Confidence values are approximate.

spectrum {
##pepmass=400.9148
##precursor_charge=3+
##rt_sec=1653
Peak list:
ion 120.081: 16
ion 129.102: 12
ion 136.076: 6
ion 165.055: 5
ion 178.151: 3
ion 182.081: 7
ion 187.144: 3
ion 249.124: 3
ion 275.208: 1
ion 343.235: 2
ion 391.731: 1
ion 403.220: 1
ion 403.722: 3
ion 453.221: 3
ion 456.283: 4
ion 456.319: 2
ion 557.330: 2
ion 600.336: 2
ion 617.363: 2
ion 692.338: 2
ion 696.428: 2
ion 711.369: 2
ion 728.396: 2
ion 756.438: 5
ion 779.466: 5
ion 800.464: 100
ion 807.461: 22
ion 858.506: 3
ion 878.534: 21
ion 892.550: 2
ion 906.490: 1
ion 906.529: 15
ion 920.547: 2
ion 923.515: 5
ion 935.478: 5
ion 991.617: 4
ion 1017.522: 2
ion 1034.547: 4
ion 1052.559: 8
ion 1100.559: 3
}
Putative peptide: KTLLQQDVKK
Confidence: strong
Molecular formula: C53H97N15O16
Error: -1.0 ppm
Share of listed intensity explained: 9%
Cleavages seen: 4 of 9
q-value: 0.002
Observed mass: 1199.723 Da
Stretches of unproven order: K1-L3, Q6-V8
Fragment assignments: 275.208 is y2+; 617.363 is y5+; 858.506 is y7+; 343.235 is b3+; 456.319 is b4+; 129.102 is y1-H2O+; 600.336 is y5-NH3+; 728.396 is y6-NH3+

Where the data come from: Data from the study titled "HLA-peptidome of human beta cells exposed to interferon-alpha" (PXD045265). The specimen is from Homo sapiens. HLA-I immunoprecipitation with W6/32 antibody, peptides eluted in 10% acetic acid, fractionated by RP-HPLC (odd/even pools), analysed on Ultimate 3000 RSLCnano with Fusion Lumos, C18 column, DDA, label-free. Experimental condition: strain: ECN90 beta-cell line; material: pancreatic beta cells; treatment: interferon-alpha; fraction: even HPLC fractions pool. Sample preparation did not include digestion with a protease.